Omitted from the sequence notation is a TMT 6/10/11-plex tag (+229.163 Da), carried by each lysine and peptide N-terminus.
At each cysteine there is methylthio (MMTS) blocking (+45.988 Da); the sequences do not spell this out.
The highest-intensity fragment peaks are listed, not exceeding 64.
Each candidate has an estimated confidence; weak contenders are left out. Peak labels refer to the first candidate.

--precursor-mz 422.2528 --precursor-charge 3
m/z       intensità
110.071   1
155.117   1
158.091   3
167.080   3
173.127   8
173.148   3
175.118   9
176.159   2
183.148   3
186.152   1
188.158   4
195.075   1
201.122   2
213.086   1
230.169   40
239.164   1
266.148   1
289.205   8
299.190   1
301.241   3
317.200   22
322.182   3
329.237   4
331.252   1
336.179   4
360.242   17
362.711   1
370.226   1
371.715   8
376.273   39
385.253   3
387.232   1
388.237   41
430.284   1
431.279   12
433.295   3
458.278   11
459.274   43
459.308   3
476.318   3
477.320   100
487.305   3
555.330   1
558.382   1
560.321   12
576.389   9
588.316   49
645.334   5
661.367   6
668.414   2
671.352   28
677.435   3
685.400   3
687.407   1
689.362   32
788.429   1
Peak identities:
int(TV-28)	173.127
int(TV)	201.122
whole tag	230.169
y2^2	239.164
a1	289.205
b1	317.200
a2	360.242
b2-18	370.226
y1	376.273
b2	388.237
a3	431.279
b3	459.274
y2-18	459.308
y2	477.320
y3-18	558.382
a4	560.321
y3	576.389
b4	588.316
a5	661.367
b5-18	671.352
y4	677.435
b5	689.362
b6	788.429
Peptide: SAAETVTK
Conf.: 99%
Other possibilities: none
Elemental formula: C49[13C]8H99N11[15N]2O18
Theoretical neutral mass: 1263.7440 Da
Explained intensity: 83%
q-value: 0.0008
Measured neutral mass: 1263.737 Da
Order not shown by the fragments: none

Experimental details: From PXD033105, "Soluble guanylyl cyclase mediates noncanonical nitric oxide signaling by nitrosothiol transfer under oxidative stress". Species listed for the study: Mus musculus and Rattus norvegicus. Protein cleavage by trypsin. Spectra were acquired on Q Exactive HF.